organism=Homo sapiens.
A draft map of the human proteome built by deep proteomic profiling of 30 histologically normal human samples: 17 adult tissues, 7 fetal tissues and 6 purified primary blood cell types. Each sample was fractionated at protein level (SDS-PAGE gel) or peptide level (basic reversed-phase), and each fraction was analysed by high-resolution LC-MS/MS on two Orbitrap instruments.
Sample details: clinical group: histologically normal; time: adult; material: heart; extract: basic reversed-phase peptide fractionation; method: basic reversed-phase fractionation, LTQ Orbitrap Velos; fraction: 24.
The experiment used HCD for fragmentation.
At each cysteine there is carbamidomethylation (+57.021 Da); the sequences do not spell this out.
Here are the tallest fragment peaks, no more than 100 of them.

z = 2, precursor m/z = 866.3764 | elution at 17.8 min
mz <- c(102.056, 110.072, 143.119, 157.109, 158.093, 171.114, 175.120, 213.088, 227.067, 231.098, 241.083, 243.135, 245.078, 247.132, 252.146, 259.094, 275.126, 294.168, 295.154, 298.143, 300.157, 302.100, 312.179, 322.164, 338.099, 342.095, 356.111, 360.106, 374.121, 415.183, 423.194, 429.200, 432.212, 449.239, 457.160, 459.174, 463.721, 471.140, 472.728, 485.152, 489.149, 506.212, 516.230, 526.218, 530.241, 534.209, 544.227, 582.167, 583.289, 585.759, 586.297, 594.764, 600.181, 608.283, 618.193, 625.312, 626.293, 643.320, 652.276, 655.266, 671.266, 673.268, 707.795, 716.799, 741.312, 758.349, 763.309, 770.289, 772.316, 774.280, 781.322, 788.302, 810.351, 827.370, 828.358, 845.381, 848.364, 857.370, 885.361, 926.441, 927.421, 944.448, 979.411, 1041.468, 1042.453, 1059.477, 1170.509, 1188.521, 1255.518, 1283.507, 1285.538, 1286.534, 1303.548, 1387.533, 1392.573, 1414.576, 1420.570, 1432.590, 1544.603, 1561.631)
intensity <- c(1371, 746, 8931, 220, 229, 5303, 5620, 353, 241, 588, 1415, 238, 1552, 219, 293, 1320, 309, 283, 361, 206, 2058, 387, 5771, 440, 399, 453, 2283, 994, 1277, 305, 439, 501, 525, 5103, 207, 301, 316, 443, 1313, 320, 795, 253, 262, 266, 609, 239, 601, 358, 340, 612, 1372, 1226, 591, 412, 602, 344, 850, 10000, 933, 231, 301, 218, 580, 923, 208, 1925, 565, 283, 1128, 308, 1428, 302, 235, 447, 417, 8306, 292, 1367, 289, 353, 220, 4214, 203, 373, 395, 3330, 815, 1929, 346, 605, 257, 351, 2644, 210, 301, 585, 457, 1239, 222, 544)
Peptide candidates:
1. GIEEDEDVSDGHHHR, confident
Elemental formula: C69H102N24O29
Monoisotopic mass: 1730.7245 Da
Precursor mass error: +8.0 ppm
From protein: Sarcoplasmic reticulum histidine-rich calcium-binding protein (HRC, P23327)
Position in protein: 277-291
Order not fixed by the main ion series: G1-I2
Peaks accounted for:
- 102.056: imm E
- 110.072: imm H
- 143.119: a2
- 157.109: y1-H2O
- 158.093: y1-NH3
- 171.114: b2
- 175.120: y1
- 227.067: int ED-H2O
- 231.098: int EE-CO
- 241.083: int EE-H2O
- 243.135: int IE
- 245.078: int ED
- 247.132: int HH-CO
- 259.094: int EE
- 275.126: int HH
- 294.168: y2-H2O
- 295.154: y2-NH3
- 300.157: b3
- 312.179: y2
- 342.095: int DED-H2O
- 356.111: int EED-H2O
- 360.106: int DED
- 374.121: int EED
- 423.194: y7^2+
- 429.200: b4
- 432.212: y3-NH3
- 449.239: y3
- 459.174: int DEDV
- 463.721: y8-H2O^2+
- 472.728: y8^2+
- 489.149: int EDED
- 516.230: a5
- 526.218: b5-H2O
- 530.241: y9^2+
- 544.227: b5
- 585.759: y10-H2O^2+
- 586.297: y4
- 594.764: y10^2+
- 626.293: y5-NH3
- 643.320: y5
- 652.276: y11^2+
- 655.266: b6-H2O
- 673.268: b6
- 707.795: y12-H2O^2+
- 716.799: y12^2+
- 758.349: y6
- 770.289: b7-H2O
- 772.316: y13-H2O^2+
- 781.322: y13^2+
- 788.302: b7
- 827.370: y7-H2O
- 828.358: y7-NH3
- 845.381: y7
- 857.370: parent-H2O^2+
- 926.441: y8-H2O
- 927.421: y8-NH3
- 944.448: y8
- 1041.468: y9-H2O
- 1042.453: y9-NH3
- 1059.477: y9
- 1170.509: y10-H2O
- 1188.521: y10
- 1255.518: a12
- 1283.507: b12
- 1285.538: y11-H2O
- 1286.534: y11-H2O isotope
- 1303.548: y11
- 1392.573: a13
- 1414.576: y12-H2O
- 1420.570: b13
- 1432.590: y12
- 1544.603: y13-NH3
- 1561.631: y13